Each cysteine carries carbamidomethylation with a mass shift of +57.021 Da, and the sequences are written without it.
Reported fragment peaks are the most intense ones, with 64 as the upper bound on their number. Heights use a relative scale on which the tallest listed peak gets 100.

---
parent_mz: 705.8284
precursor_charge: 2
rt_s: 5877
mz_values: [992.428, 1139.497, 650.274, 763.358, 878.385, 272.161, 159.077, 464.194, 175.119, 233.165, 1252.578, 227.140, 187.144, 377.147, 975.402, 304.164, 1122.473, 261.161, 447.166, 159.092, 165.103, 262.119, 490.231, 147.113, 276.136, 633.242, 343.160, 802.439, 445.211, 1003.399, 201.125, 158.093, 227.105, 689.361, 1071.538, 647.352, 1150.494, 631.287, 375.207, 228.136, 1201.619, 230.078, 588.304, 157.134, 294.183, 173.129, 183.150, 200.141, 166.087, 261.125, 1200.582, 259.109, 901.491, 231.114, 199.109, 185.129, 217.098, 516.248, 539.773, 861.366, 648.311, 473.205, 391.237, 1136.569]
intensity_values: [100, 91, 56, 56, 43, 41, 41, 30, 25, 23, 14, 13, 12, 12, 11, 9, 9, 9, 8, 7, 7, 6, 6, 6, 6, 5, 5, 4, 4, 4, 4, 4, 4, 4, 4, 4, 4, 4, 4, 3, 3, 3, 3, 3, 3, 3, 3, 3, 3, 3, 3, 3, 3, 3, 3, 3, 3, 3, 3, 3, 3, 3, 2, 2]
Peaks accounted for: 175.12 y1, 304.16 y2, 464.19 y3, 650.27 y4, 763.36 y5, 878.39 y6, 992.43 y7, 1139.50 y8, 1252.58 y9, 159.08 b2, 272.16 b3, 158.09 y1-NH3, 447.17 y3-NH3, 633.24 y4-NH3, 861.37 y6-NH3, 975.40 y7-NH3, 1122.47 y8-NH3, 516.25 b5-NH3, 157.13 AL-CO internal, 185.13 AL internal, 230.08 ND internal, 233.17 LF-CO internal, 261.16 LF internal, 262.12 FN internal, 343.16 NDL internal, 375.21 LFN internal, 377.15 FND internal, 490.23 LFND internal, 159.09 Imm-W
Interpretation: SALFNDLWCER
ID confidence: 99%
Modifications: only the fixed ones | Molecular formula: C62H91N17O19S | Calculated monoisotopic mass: 1409.6398 Da | Matched intensity: 82% | Backbone bonds with an ion: 9 of 10 | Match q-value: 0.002 | Source protein: C-type lectin domain-containing protein (101736745, A0A8R2AI98) | Position in protein: 282-292 | Organism: Bombyx mori | Precursor neutral mass: 1409.642 Da | Stretches of unproven order: S1-A2

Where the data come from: Sample: Bombyx mori. Conditions of this sample: material: whole animal; time: pupa, day 3 post-pupation; stage: pupa. The digest was prepared with trypsin. Run on Orbitrap Exploris 480, fragmented with HCD.